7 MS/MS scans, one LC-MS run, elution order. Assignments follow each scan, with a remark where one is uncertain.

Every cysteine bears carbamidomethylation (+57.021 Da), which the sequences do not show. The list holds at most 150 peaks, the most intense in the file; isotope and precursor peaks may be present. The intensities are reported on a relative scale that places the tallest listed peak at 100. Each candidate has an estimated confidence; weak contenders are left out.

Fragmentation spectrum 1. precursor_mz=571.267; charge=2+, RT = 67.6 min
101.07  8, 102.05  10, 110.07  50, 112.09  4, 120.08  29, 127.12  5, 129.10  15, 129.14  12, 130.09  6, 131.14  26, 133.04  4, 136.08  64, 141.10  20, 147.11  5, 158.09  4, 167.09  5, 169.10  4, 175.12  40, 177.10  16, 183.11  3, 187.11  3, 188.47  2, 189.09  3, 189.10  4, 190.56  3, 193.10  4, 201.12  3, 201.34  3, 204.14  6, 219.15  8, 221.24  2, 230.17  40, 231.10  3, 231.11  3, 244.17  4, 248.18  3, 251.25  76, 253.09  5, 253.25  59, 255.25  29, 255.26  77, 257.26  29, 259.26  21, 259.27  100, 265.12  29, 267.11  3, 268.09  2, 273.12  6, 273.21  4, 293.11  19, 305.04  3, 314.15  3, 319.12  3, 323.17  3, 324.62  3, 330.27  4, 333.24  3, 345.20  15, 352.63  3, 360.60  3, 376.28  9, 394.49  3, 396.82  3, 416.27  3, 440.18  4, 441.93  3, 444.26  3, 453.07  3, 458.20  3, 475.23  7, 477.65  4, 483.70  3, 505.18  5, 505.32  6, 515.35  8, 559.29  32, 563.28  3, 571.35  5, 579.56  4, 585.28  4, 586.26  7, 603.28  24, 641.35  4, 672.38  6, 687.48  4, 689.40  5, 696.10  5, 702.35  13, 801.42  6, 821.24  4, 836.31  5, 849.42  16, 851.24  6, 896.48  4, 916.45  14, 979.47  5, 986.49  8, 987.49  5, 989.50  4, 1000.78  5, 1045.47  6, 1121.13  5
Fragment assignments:
* 101.07 = immonium Q
* 102.05 = immonium E
* 112.09 = immonium R-NH3
* 120.08 = immonium F
* 136.08 = immonium Y
* 158.09 = y1-NH3
* 175.12 = y1
* 265.12 = a2
* 273.12 = y2-NH3
* 293.11 = b2
* 314.15 = int. QGQ
* 440.18 = b3
* 458.20 = y4-NH3
* 475.23 = y4
* 585.28 = y5-H2O
* 586.26 = y5-NH3
* 603.28 = y5
* 702.35 = y6
* 849.42 = y7
Putative peptide: YEFVQGQDR 85%

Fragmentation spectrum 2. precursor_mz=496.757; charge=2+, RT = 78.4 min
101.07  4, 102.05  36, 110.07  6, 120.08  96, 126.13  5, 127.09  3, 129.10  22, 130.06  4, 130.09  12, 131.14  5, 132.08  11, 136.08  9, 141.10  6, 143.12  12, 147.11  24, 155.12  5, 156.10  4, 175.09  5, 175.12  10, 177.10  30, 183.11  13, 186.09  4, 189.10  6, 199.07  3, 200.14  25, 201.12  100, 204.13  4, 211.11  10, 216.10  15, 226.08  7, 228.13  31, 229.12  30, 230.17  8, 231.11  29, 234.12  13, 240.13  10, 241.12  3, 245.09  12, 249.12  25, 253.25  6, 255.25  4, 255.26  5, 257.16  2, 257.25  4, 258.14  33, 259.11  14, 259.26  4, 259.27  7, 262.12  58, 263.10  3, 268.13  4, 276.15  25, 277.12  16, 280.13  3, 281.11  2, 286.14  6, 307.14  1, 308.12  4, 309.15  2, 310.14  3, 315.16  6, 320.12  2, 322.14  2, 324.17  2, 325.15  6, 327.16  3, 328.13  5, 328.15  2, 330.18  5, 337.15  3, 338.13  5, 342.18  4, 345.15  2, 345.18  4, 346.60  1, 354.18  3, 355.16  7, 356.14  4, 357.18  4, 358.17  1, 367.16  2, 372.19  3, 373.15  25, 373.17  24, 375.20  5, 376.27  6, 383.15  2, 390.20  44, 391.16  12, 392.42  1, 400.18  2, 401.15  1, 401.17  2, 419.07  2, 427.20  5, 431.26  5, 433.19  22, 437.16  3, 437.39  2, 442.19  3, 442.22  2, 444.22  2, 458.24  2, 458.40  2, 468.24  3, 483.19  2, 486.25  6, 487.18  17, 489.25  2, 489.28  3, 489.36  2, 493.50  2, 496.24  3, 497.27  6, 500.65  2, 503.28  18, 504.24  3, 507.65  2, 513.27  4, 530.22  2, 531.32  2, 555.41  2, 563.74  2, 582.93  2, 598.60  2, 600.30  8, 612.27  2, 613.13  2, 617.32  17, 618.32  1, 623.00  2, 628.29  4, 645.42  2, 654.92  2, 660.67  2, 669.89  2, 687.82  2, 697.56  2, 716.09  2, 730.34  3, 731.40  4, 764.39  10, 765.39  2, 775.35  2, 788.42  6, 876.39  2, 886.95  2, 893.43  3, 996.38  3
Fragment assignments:
* 102.05 = immonium E
* 120.08 = immonium F
* 129.10 = y1-H2O
* 130.09 = y1-NH3
* 147.11 = y1
* 201.12 = a2
* 211.11 = b2-H2O
* 229.12 = b2
* 258.14 = y2-H2O
* 276.15 = y2
* 342.18 = int. NLN
* 357.18 = int. LNE
* 358.17 = b3-H2O
* 372.19 = y3-H2O
* 373.15 = int. EFN-H2O
* 373.17 = y3-NH3
* 375.20 = int. FNL
* 390.20 = y3
* 391.16 = int. EFN
* 486.25 = y4-NH3
* 489.25 = int. FNLN
* 503.28 = y4
* 504.24 = int. EFNL
* 600.30 = y5-NH3
* 617.32 = y5
* 618.32 = y5 isotope
* 764.39 = y6
* 765.39 = y6 isotope
* 893.43 = y7
Putative peptide: VEFNLNEK 99%

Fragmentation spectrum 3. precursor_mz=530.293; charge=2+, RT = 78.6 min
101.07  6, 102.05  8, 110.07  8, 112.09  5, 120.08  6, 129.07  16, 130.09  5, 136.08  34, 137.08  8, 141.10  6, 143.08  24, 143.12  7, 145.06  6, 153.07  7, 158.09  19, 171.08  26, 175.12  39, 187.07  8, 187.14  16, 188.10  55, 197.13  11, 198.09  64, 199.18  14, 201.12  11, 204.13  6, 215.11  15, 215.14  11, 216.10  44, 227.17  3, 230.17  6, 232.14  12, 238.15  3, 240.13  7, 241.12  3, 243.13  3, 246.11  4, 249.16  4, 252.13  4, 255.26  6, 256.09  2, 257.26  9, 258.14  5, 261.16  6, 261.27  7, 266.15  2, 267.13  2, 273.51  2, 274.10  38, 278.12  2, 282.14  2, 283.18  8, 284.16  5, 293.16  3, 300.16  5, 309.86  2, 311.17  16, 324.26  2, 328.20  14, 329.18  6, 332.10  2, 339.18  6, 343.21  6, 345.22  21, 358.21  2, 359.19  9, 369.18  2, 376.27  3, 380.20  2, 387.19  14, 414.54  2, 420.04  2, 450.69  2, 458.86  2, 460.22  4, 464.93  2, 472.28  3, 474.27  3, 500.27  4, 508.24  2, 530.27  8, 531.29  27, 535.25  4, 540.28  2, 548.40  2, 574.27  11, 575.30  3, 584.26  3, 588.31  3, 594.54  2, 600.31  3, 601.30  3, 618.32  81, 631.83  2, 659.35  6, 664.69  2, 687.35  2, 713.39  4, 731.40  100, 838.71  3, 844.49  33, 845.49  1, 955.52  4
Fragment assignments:
* 102.05 = immonium E
* 112.09 = immonium R-NH3
* 145.06 = int. SG
* 158.09 = y1-NH3
* 175.12 = y1
* 187.07 = int. GE
* 187.14 = int. TI-CO
* 188.10 = a2
* 197.13 = int. TI-H2O
* 198.09 = b2-H2O
* 199.18 = int. II-CO
* 201.12 = int. IS
* 215.11 = y2-NH3
* 215.14 = int. TI
* 216.10 = b2
* 227.17 = int. II
* 232.14 = y2
* 240.13 = int. ISG-H2O
* 243.13 = int. EI
* 256.09 = int. SGE-H2O
* 258.14 = int. ISG
* 266.15 = y5++
* 274.10 = int. SGE
* 282.14 = int. GEI-H2O
* 300.16 = int. GEI
* 311.17 = b3-H2O
* 328.20 = y3-NH3
* 329.18 = b3
* 345.22 = y3
* 387.19 = int. ISGE
* 474.27 = y4
* 600.31 = y6-H2O
* 601.30 = y6-NH3
* 618.32 = y6
* 713.39 = y7-H2O
* 731.40 = y7
* 844.49 = y8
* 845.49 = y8 isotope
Putative peptide: NTIISGEIGR 99%

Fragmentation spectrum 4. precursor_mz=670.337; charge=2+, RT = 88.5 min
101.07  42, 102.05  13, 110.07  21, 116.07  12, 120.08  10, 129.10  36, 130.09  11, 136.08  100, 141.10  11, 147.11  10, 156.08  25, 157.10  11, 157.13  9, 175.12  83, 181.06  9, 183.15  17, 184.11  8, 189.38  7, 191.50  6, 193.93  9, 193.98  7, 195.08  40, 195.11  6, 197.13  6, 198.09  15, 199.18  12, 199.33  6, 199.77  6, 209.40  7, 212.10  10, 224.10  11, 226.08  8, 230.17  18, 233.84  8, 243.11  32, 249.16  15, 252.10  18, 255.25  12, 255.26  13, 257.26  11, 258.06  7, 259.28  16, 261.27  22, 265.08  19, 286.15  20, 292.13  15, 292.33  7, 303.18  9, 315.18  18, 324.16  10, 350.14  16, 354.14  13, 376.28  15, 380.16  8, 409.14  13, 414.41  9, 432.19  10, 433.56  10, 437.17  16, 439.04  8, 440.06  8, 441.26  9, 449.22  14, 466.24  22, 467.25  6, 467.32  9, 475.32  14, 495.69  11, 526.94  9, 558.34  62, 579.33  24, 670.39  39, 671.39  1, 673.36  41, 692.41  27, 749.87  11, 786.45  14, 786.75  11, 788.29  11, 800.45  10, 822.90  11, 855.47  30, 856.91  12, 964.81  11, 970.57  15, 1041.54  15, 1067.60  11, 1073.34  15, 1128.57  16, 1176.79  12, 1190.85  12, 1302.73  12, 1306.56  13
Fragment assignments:
* 101.07 = immonium Q
* 102.05 = immonium E
* 136.08 = immonium Y
* 175.12 = y1
* 184.11 = a2
* 195.08 = b2-NH3
* 212.10 = b2
* 286.15 = y2-NH3
* 303.18 = y2
* 350.14 = int. GEY
* 437.17 = int. SGEY
* 449.22 = y3-NH3
* 466.24 = y3
* 467.25 = y3 isotope
* 579.33 = y4
* 692.41 = y5
* 855.47 = y6
* 1041.54 = y8
* 1128.57 = y9
Putative peptide: NPSGEYIIYQR 99%

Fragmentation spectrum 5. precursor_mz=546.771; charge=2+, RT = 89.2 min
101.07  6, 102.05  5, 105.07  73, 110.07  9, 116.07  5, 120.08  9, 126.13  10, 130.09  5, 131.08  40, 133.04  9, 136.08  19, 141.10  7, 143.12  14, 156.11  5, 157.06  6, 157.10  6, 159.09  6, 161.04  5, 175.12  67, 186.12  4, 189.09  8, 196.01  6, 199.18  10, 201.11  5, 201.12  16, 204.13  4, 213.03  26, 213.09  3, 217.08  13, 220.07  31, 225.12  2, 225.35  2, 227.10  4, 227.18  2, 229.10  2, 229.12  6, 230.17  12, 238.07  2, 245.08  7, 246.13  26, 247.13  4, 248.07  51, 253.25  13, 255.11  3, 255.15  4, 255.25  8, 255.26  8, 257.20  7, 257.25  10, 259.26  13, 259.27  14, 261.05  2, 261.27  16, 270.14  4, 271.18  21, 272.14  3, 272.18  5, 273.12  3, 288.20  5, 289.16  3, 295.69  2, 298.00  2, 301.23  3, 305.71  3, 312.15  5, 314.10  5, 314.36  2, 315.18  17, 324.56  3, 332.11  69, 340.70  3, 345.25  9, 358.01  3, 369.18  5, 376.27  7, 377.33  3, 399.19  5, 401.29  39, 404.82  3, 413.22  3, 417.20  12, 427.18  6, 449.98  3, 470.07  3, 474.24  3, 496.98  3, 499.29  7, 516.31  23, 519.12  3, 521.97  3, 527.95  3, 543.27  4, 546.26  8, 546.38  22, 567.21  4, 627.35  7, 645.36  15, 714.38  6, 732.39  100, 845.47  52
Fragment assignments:
* 133.04 = immonium C(cam)
* 175.12 = y1
* 220.07 = a2
* 248.07 = b2
* 271.18 = y2-NH3
* 272.18 = y2-NH3 isotope
* 288.20 = y2
* 314.10 = int. DTD-H2O
* 332.11 = int. DTD
* 401.29 = y3
* 499.29 = y4-NH3
* 516.31 = y4
* 714.38 = y6-H2O
* 732.39 = y6
* 845.47 = y7
Putative peptide: SCIDTDLLR 90%

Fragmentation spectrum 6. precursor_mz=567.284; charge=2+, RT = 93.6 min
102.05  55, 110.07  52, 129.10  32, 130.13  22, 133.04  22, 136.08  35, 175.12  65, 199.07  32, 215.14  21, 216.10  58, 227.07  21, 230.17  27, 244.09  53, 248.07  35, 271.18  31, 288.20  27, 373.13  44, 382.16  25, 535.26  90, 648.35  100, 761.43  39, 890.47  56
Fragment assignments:
* 102.05 = immonium E
* 133.04 = immonium C(cam)
* 175.12 = y1
* 216.10 = a2
* 227.07 = b2-NH3
* 244.09 = b2
* 248.07 = int. SC
* 271.18 = y2-NH3
* 288.20 = y2
* 373.13 = b3
* 535.26 = y4
* 648.35 = y5
* 761.43 = y6
* 890.47 = y7
Putative peptide: NEELLSCIR 98%

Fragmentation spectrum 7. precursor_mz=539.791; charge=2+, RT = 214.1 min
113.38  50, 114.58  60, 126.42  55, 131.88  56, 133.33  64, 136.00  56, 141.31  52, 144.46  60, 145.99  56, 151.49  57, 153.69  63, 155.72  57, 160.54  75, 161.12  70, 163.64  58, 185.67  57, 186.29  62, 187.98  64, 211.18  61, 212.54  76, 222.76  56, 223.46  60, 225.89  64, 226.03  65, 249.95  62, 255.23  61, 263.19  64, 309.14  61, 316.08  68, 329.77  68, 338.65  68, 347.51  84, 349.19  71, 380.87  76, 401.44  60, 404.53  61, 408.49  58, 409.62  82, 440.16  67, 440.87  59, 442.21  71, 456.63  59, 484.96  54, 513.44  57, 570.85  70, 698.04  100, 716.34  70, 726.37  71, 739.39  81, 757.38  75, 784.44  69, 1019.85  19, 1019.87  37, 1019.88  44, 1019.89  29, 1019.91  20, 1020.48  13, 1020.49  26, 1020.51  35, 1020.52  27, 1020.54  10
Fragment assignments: -
Putative peptide: unassigned

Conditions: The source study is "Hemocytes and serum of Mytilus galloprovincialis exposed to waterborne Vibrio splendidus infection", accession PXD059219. Source species: Mytilus galloprovincialis. Mediterranean mussels were challenged with waterborne Vibrio splendidus for 24 hours and hemolymph proteomes were compared with unchallenged controls. Hemocytes and serum were analysed separately, each as a TMT 10-plex of 5 control and 5 infected pools, fractionated into 8 high-pH fractions. Sample conditions: run type: fraction series; material: hemocytes; tmt mix: 5 control and 5 Vibrio splendidus infected pools; fraction: high pH fraction 1. Proteolytic enzyme: trypsin. Data were collected on LTQ Orbitrap Elite.